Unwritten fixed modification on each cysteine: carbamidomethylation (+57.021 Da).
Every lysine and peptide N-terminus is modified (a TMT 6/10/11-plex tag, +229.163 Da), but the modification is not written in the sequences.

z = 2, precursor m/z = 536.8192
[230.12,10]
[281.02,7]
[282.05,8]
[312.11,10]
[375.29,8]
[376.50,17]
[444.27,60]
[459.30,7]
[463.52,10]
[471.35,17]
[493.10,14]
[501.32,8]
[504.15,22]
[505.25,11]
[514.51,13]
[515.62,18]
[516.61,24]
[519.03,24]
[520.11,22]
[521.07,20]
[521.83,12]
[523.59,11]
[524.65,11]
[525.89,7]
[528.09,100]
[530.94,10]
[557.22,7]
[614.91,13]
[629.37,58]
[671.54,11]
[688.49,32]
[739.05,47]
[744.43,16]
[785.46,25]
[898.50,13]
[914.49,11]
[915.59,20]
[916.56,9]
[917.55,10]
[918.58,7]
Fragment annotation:
- 629.37: y5
- 744.43: y6 +D
- 444.27: b2 +VD
- 557.22: b3 +L
- 671.54: b4 +N
- 785.46: b5 +N
- 898.50: b6 +I
- 528.09: parent-H2O++
Leading candidate: VDLNNIR
Probability: 99%
Other candidates: none
Elemental formula: C43[13C]4H82N13[15N]O14
Theoretical neutral mass: 1071.6239 Da
Precursor mass error: -0.1 ppm
Share of listed intensity explained: 38%
Bond coverage: 6 of 6
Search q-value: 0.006
Measured neutral mass: 1071.624 Da

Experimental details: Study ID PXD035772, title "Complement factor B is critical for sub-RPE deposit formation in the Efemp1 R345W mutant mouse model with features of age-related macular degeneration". The sample comes from Mus musculus. The proteins were cleaved with trypsin. The measurements used Orbitrap Fusion Lumos as the mass spectrometer and CID for fragmentation. Fragment tolerance: 0.5 m/z.